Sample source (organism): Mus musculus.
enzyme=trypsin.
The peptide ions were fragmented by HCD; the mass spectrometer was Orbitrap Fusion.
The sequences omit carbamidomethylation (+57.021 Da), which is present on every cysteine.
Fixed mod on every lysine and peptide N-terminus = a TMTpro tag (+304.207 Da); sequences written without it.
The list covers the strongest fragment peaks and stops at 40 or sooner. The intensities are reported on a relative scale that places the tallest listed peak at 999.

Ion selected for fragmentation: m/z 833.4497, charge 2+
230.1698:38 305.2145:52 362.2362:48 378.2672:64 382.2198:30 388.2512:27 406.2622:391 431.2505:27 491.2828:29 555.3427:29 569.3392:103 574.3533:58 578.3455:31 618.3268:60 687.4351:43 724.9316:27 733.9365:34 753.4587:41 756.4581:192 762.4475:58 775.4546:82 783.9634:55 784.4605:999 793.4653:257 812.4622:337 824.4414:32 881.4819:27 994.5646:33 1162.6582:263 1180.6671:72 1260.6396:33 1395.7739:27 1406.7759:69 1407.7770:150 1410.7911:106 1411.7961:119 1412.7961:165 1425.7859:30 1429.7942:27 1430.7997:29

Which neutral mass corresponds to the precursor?
1664.885 Da, the result of (m/z minus 1.00728) times 2.

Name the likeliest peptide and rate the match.
#1 TPALS[Phospho]PQRPLTT (99%)

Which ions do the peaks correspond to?
- intact tag, 305.2145
- a1, 378.2672
- int(PQR), 382.2198
- b1, 406.2622
- y4, 431.2505
- y5-18, 569.3392
- b3, 574.3533
- b8(2+), 618.3268
- b4, 687.4351
- b11-98(2+), 724.9316
- b5-98, 756.4581
- precursor-98(2+), 784.4605
- y7, 812.4622
- precursor-18(2+), 824.4414
- y8-98, 881.4819
- y9-98, 994.5646
- y11-98, 1162.6582
- y11, 1260.6396

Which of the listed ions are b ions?
b1, b3, b4 and b8.

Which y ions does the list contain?
y4, y7 and y11.

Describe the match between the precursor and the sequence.
Theoretical m/z = 833.4484, thus error = +1.5 ppm.